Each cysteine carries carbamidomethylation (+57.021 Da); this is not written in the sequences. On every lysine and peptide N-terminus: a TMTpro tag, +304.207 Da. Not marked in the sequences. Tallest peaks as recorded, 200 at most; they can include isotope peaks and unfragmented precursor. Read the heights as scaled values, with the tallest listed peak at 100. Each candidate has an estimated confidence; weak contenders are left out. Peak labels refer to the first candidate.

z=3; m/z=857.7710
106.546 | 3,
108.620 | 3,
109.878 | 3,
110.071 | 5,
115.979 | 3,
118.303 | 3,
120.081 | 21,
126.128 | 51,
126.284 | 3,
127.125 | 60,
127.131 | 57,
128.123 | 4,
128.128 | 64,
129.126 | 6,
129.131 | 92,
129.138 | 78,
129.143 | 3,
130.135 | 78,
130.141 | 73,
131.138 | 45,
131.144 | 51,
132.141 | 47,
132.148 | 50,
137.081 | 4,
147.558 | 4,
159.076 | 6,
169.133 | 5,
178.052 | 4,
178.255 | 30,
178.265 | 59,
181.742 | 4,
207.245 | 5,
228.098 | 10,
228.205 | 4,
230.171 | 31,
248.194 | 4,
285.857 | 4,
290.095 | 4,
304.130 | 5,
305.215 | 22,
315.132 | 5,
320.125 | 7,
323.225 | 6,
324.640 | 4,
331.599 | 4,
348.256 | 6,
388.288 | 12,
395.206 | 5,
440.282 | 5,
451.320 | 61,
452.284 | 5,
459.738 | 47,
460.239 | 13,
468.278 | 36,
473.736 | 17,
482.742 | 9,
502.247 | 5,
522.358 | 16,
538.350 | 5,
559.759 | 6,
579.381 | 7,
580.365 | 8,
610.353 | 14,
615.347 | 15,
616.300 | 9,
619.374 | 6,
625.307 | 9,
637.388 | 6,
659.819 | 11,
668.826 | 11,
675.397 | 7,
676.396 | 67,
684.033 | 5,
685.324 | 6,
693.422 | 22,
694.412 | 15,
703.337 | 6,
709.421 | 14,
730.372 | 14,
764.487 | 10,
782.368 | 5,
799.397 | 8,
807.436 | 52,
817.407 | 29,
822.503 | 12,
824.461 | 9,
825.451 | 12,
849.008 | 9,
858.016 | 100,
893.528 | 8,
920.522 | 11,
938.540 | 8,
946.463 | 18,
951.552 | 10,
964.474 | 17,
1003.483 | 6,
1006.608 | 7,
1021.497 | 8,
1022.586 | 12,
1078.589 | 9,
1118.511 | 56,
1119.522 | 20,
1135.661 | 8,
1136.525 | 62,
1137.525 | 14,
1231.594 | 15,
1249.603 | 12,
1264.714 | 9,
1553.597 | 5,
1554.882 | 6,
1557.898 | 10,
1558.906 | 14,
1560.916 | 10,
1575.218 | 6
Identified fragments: no ion series assigned
Sequence: none found
Measured neutral mass: 2570.291 Da

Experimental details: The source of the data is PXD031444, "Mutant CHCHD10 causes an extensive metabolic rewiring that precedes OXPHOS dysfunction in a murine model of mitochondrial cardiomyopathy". Species: Mus musculus. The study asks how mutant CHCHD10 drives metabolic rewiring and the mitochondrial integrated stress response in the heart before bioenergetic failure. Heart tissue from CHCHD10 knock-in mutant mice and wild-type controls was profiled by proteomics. Conditions of this sample: material: heart. Digestion of the proteins employed trypsin. Precursors were fragmented using HCD; instrument: Orbitrap Fusion Lumos.